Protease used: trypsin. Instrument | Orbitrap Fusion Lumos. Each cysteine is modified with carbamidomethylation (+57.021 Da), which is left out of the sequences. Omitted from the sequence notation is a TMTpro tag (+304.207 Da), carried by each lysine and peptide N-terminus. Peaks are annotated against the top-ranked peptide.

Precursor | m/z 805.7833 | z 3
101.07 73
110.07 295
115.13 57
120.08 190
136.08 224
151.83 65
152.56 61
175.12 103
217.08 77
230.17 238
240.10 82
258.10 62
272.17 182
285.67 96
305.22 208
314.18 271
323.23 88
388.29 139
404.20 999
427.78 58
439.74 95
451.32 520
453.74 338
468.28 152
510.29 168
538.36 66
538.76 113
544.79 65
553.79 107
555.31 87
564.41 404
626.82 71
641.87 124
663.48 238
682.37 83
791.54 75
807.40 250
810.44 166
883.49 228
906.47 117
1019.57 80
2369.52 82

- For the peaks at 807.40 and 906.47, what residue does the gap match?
  Observed 99.07, residue mass 99.07, matched to valine (V).

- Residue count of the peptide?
  15 residues in total.

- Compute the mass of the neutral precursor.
  Result 2414.328 Da; calc: (m/z − 1.00728) × 3.

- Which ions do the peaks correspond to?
  - 451.32: y1 +K
- 564.41: y2 +L
- 663.48: y3 +V
- 791.54: y4 +Q
- 468.28: b1 +Y
- 555.31: b2 +S
- 807.40: b4 +HD
- 404.20: b4^2
- 906.47: b5 +V
- 453.74: b5^2
- 510.29: b6^2 +L
- 553.79: b7^2 +S
- 544.79: b7-18^2
- 217.08: internal-SE
- 101.07: immonium Q
- 110.07: immonium H
- 120.08: immonium F
- 136.08: immonium Y
- 305.22: intact tag

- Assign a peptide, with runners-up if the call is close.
  YSHDVLSEQNFQVLK
Conf.: firm

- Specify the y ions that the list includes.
  y1, y2, y3 and y4.

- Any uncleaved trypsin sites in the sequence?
  There are none.

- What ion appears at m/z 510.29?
  m/z 510.29 represents b6^2, namely the first 6 residues (YSHDVL), charge 2+.